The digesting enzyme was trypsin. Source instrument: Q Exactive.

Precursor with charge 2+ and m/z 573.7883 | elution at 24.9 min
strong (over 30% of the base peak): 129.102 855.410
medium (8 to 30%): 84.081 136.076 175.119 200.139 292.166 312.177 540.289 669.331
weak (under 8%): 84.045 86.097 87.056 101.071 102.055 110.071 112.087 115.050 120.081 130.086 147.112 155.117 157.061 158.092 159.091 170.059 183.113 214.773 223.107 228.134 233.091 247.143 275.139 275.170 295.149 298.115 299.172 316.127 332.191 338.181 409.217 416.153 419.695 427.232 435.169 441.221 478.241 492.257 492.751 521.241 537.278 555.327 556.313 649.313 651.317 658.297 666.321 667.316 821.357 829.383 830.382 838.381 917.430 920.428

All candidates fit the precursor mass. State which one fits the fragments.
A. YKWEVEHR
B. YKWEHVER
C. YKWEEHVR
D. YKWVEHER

Choose A, YKWEVEHR.

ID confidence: 99%
Interpreted peaks: y1+ at 175.119, y2+ at 312.177, y3+ at 441.221, y4+ at 540.289, y5+ at 669.331, y6+ at 855.410, y7++ at 492.257, b2+ at 292.166, b3+ at 478.241, y1-NH3+ at 158.092, y2-NH3+ at 295.149, y5-H2O+ at 651.317, y6-NH3+ at 838.381, y6-NH3++ at 419.695, b2-NH3+ at 275.139, Imm-E-H2O at 84.045, Imm-K-NH3 at 84.081, Imm-E at 102.055, Imm-H at 110.071, Imm-R-NH3 at 112.087, Imm-Y at 136.076, Imm-W at 159.091
Probably co-isolated: GGNSYEQAYR, 2+, precursor 572.75. Ions: b2+ at 115.050, b4+ at 316.127, y2+ at 338.181, y3+ at 409.217, y4+ at 537.278, y5+ at 666.321, y6+ at 829.383